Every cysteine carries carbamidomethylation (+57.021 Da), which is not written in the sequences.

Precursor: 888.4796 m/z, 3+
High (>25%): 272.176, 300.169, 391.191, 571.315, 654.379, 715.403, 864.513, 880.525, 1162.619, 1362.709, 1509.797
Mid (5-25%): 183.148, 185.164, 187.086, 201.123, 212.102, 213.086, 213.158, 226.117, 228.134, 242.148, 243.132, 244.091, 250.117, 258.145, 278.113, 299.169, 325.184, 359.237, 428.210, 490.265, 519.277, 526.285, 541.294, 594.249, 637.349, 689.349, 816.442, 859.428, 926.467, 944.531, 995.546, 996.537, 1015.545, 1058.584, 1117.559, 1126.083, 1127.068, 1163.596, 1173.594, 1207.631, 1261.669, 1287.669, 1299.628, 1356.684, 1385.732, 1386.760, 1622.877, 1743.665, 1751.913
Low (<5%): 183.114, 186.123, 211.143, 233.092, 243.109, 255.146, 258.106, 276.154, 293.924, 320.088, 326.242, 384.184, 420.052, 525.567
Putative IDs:
#1 LWISNGGLAEIFTVFAQTPVKDEK (prob. 0.90)
Chemical formula: C124H191N29O36
Theoretical neutral mass: 2662.4007 Da
Precursor error: +6.1 ppm
Share of listed intensity explained: 39%
Bonds covered: 13 of 23
Protein match: Very long-chain specific acyl-CoA dehydrogenase, mitochondrial (MEDL_37717, A0A8S3T6B8)
Precursor neutral mass: 2662.417 Da
Peak labels: 276.154 -> y2 +EK | 519.277 -> y4 +KD | 715.403 -> y6 +PV | 816.442 -> y7 +T | 1015.545 -> y9 +AQ | 1162.619 -> y10 +F | 1261.669 -> y11 +V | 1362.709 -> y12 +T | 1509.797 -> y13 +F | 1622.877 -> y14 +I | 1751.913 -> y15 +E | 1126.083 -> y21^2 | 300.169 -> b2 +LW | 258.145 -> y2-H2O | 187.086 -> y3-H2O^2 | 1117.559 -> y21-NH3^2 | 1385.732 -> b13-NH3 | 272.176 -> a2 | 228.134 -> internal GGL | 242.148 -> internal GLA | 299.169 -> internal GGLA

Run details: The sample was sourced from Mytilus edulis. Conditions of this sample: material: digestive gland mitochondria; extract: phosphoprotein enrichment; treatment: hypoxia-reoxygenation (10 min anoxia, 15 min reoxygenation). Digestion enzyme: trypsin. Note that the instrument was Q Exactive.